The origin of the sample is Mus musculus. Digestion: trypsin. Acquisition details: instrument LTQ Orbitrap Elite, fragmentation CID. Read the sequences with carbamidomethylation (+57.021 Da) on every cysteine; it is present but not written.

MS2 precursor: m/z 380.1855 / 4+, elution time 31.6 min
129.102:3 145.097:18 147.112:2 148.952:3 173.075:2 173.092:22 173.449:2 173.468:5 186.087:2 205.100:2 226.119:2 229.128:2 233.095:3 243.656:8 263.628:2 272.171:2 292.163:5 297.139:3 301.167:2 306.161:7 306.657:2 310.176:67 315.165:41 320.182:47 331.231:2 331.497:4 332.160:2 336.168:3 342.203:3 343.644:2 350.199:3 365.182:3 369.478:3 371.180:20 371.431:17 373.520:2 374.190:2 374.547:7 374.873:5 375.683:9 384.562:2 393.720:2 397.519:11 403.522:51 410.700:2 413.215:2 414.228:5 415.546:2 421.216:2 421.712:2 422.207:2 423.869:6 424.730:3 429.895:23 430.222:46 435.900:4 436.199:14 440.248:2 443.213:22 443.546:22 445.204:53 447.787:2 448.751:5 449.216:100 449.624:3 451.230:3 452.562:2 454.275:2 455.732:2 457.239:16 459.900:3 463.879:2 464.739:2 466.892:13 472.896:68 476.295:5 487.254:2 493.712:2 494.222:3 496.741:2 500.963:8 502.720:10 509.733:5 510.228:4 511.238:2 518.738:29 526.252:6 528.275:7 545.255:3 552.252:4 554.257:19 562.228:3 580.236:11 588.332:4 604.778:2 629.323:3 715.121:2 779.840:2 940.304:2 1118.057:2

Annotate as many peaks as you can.
147.112 is y1+, 310.176 is y2+, 526.252 is y4+, 263.628 is y4++, 332.160 is y5++, 445.204 is y7++, 297.139 is y7+++, 502.720 is y8++, 552.252 is y9++, 449.216 is y11+++, 472.896 is y12+++, 173.092 is b2+, 629.323 is b6+, 315.165 is b6++, 496.741 is b9++, 331.497 is b9+++, 365.182 is b10+++, 604.778 is b11++, 403.522 is b11+++, 129.102 is y1-H2O+, 292.163 is y2-H2O+, 436.199 is y7-H2O++, 493.712 is y8-H2O++, 306.161 is b6-H2O++, 145.097 is a2+, 375.683 is precursor-H2O++++, 186.087 is int(AN), 440.248 is int(KVDP), 457.239 is int(NKVD), 580.236 is int(PEHTD)

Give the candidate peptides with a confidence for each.
TANKVDPEHTDYK [0.99]

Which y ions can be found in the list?
y1, y2, y4, y5, y7, y8, y9, y11 and y12.